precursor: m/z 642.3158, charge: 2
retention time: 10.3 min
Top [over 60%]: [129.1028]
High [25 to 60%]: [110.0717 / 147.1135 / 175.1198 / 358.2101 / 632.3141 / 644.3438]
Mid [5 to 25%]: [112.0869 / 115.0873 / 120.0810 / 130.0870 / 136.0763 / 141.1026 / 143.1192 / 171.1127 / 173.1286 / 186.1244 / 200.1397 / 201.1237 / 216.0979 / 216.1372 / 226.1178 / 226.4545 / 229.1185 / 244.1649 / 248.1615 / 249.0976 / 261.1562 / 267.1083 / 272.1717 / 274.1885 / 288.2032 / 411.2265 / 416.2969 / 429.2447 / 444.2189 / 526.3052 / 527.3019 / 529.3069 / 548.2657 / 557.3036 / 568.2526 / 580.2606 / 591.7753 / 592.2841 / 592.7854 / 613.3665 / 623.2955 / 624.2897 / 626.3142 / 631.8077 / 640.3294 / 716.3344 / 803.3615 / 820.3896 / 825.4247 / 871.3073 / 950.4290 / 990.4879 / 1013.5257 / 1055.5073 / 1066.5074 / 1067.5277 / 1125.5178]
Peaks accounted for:
129.1028  y1-H2O
130.0870  y1-NH3
147.1135  y1
186.1244  y2-H2O
201.1237  a2
229.1185  b2
261.1562  y3
358.2101  y4
429.2447  y5
526.3052  y6
592.7854  y12++
825.4247  y9
1055.5073  y11
Call: VETEGNQPAPGGK
P(correct): 0.99
Mods: none | Monoisotopic mass: 1282.6153 Da | Intensity explained: 32% | Bond coverage: 8 of 12 | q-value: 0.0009 | Observed mass: 1282.617 Da

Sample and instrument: For digestion, trypsin was used. Fragmentation used: HCD.